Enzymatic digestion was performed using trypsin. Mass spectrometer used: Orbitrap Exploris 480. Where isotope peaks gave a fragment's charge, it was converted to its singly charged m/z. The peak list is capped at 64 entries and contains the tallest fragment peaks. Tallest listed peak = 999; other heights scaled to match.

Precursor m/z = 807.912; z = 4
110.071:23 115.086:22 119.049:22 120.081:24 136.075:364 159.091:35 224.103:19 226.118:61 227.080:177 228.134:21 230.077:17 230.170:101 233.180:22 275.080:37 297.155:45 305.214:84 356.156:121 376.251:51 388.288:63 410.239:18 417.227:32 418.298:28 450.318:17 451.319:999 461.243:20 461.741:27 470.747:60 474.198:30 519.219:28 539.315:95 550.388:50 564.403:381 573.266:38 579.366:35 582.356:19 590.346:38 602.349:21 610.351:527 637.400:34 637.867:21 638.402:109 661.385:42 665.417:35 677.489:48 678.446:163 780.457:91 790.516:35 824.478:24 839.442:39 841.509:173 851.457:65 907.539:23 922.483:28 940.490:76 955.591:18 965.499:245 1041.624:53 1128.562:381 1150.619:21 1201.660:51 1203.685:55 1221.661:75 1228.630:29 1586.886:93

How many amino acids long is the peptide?
Peptide length = 24 residues.

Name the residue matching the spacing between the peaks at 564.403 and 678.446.
The match is asparagine (N): gap 114.043, residue mass 114.043.

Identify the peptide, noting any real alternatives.
  [+304.2071]-AYAPSGNYVAC[+57.0215]GGLDNIC[+57.0215]SIYNLK[+304.2071], probability 99%

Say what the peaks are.
451.319: y1 | 610.351: b3 | 564.403: y2 | 1128.562: b8 | 136.075: imm. Y | 965.499: b7 | 841.509: y4 | 678.446: y3 | 356.156: internal PSGN | 539.315: b2 | 305.214: intact tag | 851.457: b6 | 1041.624: y6 | 1201.660: y7 | 376.251: b1 | 275.080: internal C[+57.0215]GG | 519.219: internal PSGNY | 824.478: y4-NH3 | 228.134: internal NI | 582.356: a3 | 230.077: internal DN